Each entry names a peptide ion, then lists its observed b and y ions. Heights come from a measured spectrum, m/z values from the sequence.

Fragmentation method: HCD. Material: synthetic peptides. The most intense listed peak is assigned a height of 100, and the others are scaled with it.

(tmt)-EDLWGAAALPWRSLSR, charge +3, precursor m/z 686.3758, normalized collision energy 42
175.12	67	y1
262.15	7	y2
309.69	2	y5++
359.21	20	b1
375.24	5	y3
451.25	29	y7++
462.27	23	y4
474.24	100	b2
507.80	5	y8++
543.31	4	y9++
578.83	5	y10++
587.32	53	b3
614.35	3	y11++
618.37	1	y5
642.86	14	y12++
735.90	12	y13++
773.40	17	b4
792.44	29	y14++
798.43	2	b12++
804.45	1	y6
830.42	62	b5
841.95	4	b13++
849.96	9	y15++
898.49	1	b14++
901.46	47	b6
942.00	6	b15++
972.50	29	b7
1014.58	1	y8
1043.54	18	b8
1085.62	2	y9
1156.62	5	b9
1227.70	1	y11
1284.72	3	y12
1682.89	1	b13

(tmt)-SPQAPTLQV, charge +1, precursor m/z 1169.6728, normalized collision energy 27
246.14	2	y2
317.20	15	b1
359.23	1	y3
542.31	24	b3
557.33	26	y5
613.35	100	b4
628.37	11	y6
710.40	3	b5
811.45	15	b6
853.48	58	y8
924.54	37	b7
1052.59	33	b8

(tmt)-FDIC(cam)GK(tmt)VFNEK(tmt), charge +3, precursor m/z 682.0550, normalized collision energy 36
376.28	38	y1
377.24	23	b1
492.27	100	b2
505.32	19	y2
590.33	47	b6++
605.35	16	b3
611.88	6	y6++
619.36	29	y3
639.87	31	b7++
640.39	28	y7++
713.40	17	b8++
720.41	33	y8++
765.38	13	b4
766.43	50	y4
770.42	17	b9++
776.95	74	y9++
822.40	6	b5
834.46	39	y10++
834.94	41	b10++
865.50	30	y5
1179.66	5	b6
1278.73	4	b7
1279.78	6	y7
1425.80	1	b8
1439.81	4	y8

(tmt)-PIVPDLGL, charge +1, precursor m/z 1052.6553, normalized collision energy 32
327.22	1	b1
440.31	66	b2
514.29	6	y5
539.38	100	b3
613.36	2	y6
751.46	27	b5
864.54	7	b6
921.56	4	b7

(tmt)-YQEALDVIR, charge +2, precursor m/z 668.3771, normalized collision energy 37
175.12	61	y1
288.20	7	y2
387.27	78	y3
393.23	22	b1
502.30	6	y4
521.29	16	b2
615.38	3	y5
650.33	30	b3
686.42	19	y6
721.37	34	b4
815.46	9	y7
834.46	11	b5
943.52	16	y8
949.48	100	b6
1048.55	19	b7

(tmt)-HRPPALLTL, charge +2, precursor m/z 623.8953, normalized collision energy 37
132.10	22	y1
233.15	80	y2
346.23	4	y3
359.22	9	b4++
367.23	13	b1
394.74	35	b5++
451.28	100	b6++
507.82	98	b7++
523.33	33	b2
558.35	65	b8++
724.46	31	y7
788.47	11	b5
880.56	15	y8
901.56	39	b6
1014.64	20	b7

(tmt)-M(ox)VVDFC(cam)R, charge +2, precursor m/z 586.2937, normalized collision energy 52
175.12	98	y1
335.15	17	y2
377.21	16	b1
476.27	6	b2
482.22	100	y3
597.24	7	y4
690.37	2	b4
696.31	5	y5
795.38	6	y6

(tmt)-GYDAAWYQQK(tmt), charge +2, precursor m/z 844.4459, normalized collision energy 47
287.19	30	b1
376.28	16	y1
450.26	13	b2
504.33	7	y2
565.28	100	b3
632.39	4	y3
636.32	38	b4
707.36	26	b5
795.46	2	y4
893.44	4	b6

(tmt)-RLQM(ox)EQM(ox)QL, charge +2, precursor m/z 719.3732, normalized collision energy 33
260.16	25	y2
386.27	25	b1
407.20	25	y3
452.25	50	b5++
516.28	75	b6++
627.41	25	b3
653.83	100	b8++
1031.55	25	b6

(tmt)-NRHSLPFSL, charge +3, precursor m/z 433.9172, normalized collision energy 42
110.07	52	imm(H)
132.10	69	y1
219.13	31	y2
250.66	11	b2++
319.19	15	b3++
344.21	6	b1
362.71	100	b4++
419.25	64	b5++
467.77	41	b6++
500.31	18	b2
541.31	7	b7++
637.37	4	b3
724.41	11	b4
837.49	5	b5

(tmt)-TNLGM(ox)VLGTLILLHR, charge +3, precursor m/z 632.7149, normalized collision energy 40
175.12	38	y1
312.18	12	y2
331.22	5	b1
425.26	17	y3
445.26	33	b2
538.35	29	y4
558.34	16	b3
615.37	100	b4
651.43	29	y5
762.40	80	b5
764.51	14	y6
861.47	30	b6
865.56	12	y7
922.58	71	y8
1035.67	20	y9
1134.74	6	y10

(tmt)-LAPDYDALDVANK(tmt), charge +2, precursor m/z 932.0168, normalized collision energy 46
343.25	100	b1
376.28	19	y1
414.29	38	b2
490.32	12	y2
561.36	11	y3
626.37	15	b4
660.42	7	y4
775.45	2	y5
789.43	1	b5
904.46	9	b6
975.50	2	b7
1203.61	2	b9

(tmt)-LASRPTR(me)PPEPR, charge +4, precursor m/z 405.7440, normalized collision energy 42
175.12	36	y1
249.64	3	y4++
272.17	100	y2
298.16	7	y5++
329.22	8	b4++
342.55	5	b7+++
343.25	29	b1
374.90	6	b8+++
401.21	2	y3
407.25	2	b9+++
414.29	22	b2
426.57	2	y11+++
428.27	6	b6++
433.75	5	y7++
450.27	2	b10+++
482.27	12	y8++
498.27	24	y4
501.32	8	b3
560.32	2	y9++
595.32	27	y5